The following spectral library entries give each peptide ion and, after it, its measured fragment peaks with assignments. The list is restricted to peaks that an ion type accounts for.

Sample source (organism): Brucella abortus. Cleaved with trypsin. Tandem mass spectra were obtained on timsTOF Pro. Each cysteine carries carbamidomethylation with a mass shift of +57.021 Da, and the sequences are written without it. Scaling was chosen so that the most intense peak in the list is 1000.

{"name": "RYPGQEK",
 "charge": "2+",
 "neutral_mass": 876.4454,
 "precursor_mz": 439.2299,
 "masses": [292.177,303.149,318.148,320.177,366.181,386.196,404.217,417.223,430.226,474.246,558.295,574.311,585.277,602.305,703.353,704.335,714.318,731.346,877.453],
 "heights": [58,127,67,61,51,108,69,48,76,321,108,421,135,368,564,41,67,289,1000],
 "label": ["a2","b2-NH3","YPG internal","b2","b6(2+)","y3-H2O","y3","b3","precursor-H2O(2+)","b4","y5","a5","b5-NH3","b5","y6-H2O","y6-NH3","b6-NH3","b6","precursor"]}
ID confidence: 90%

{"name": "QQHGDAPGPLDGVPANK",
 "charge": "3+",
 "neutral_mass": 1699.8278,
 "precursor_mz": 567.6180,
 "masses": [274.616,283.139,284.126,383.196,411.234,429.247,480.245,501.240,528.320,548.225,549.201,558.762,578.263,585.338,619.251,637.271,700.362,717.293,763.350,773.337,774.318,791.341,795.442,813.454,888.396,910.502,967.521,1064.575,1173.528],
 "heights": [33,41,50,57,71,1000,77,54,117,111,60,70,37,440,223,405,490,45,39,272,351,982,39,221,143,235,136,451,260],
 "label": ["b5-H2O(2+)","PAN internal","DAP internal","GPLD internal","y4-H2O","y4","PGPLD internal","b10(2+)","y5","b5-H2O","b5-NH3","b11(2+)","b12-H2O(2+)","y6","b6-H2O","b6","y7","b7-NH3","a8","b8-H2O","b8-NH3","b8","y8-H2O","y8","b9","y9","y10","y11","b12"]}
ID confidence: 99%